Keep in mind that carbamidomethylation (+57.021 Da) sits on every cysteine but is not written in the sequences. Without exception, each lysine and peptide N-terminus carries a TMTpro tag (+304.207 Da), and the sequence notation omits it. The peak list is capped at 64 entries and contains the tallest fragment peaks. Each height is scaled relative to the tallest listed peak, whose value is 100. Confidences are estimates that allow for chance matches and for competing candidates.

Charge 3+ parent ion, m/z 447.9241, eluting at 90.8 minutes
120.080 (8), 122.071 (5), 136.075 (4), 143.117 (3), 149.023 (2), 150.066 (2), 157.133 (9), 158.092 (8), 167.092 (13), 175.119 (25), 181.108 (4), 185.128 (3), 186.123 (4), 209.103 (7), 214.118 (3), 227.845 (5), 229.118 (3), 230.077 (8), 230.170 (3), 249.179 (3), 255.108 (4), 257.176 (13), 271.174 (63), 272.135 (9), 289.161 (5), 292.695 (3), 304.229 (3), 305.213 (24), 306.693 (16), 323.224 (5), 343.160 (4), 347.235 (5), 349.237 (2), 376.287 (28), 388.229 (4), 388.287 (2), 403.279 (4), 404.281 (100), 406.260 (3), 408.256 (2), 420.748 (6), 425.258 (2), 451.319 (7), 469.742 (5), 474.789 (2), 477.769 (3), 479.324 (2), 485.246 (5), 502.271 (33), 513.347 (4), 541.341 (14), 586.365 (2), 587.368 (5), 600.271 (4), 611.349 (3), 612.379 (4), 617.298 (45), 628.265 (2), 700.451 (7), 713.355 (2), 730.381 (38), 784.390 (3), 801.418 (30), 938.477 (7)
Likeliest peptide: VHALN[Deamidated]NVNR - 0.99
Modifications: deamidation on N5
Elemental formula: C51[13C]7H97N17[15N]2O17
Calculated monoisotopic mass: 1340.7485 Da
Precursor mass error: +1.4 ppm
Explained intensity: 80%
Backbone bonds with an ion: 8 of 8
Residues whose order the peaks leave open: none
Ion assignments: {"int. AL-CO": 157.133, "y1-NH3": 158.092, "y1": 175.119, "int. HA-CO": 181.108, "int. AL": 185.128, "int. NV-CO": 186.123, "int. HA": 209.103, "int. NV": 214.118, "int. LN[Deamidated]": 229.118, "int. N[Deamidated]N": 230.077, "b2^2+": 271.174, "y2-NH3": 272.135, "y2": 289.161, "whole tag": 305.213, "b3^2+": 306.693, "int. LN[Deamidated]N": 343.160, "a1": 376.287, "y3": 388.229, "b1": 404.281, "b5^2+": 420.748, "y8^2+": 469.742, "b6^2+": 477.769, "y4-NH3": 485.246, "y4": 502.271, "a2": 513.347, "b2": 541.341, "y5-NH3": 600.271, "b3": 612.379, "y5": 617.298, "y6-NH3": 713.355, "y6": 730.381, "y7-NH3": 784.390, "y7": 801.418, "y8": 938.477}

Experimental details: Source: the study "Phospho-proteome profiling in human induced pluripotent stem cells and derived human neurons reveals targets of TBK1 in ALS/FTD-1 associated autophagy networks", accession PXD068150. Biological source: Homo sapiens. The sample: method: TMTpro 18-plex, Orbitrap HCD MS2. Proteins were subjected to digestion with trypsin. Which fragmentation method? HCD.